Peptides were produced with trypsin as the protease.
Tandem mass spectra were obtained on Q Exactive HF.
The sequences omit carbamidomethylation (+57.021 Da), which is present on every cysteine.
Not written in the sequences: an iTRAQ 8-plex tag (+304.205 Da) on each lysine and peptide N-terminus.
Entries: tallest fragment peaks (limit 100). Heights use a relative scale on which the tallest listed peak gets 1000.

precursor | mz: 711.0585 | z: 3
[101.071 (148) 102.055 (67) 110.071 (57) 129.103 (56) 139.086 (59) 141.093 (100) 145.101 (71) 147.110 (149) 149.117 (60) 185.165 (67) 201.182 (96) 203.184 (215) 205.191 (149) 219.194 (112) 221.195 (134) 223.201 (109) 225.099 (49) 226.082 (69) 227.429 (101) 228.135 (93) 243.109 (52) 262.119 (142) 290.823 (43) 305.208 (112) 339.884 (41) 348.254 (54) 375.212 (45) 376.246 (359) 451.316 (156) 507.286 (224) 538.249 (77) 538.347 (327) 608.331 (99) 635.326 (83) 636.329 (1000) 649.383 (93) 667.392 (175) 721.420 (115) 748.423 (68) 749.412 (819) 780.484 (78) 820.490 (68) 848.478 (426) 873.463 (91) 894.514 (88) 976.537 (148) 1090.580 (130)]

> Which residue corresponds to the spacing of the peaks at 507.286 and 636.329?
The match is glutamate (E): gap 129.043, residue mass 129.043.

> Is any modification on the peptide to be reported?
No modification to report.

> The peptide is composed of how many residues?
The peptide has 13 residues.

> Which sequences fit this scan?
AMELVQNFNLESK
Conf.: 99%

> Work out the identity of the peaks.
101.071  Imm-Q
102.055  Imm-E
228.135  int(VQ)
243.109  int(QN)
262.119  int(NF)
348.254  a1
376.246  b1
451.316  y1
507.286  b2
538.347  y2
608.331  a3
636.329  b3
649.383  y3-H2O
667.392  y3
721.420  a4
748.423  y10²⁺
749.412  b4
820.490  a5
848.478  b5
894.514  y5
976.537  b6
1090.580  b7

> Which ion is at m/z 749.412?
The peak at m/z 749.412 belongs to b4, i.e. the first 4 residues (AMEL), charge 1+.

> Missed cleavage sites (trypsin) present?
There are none.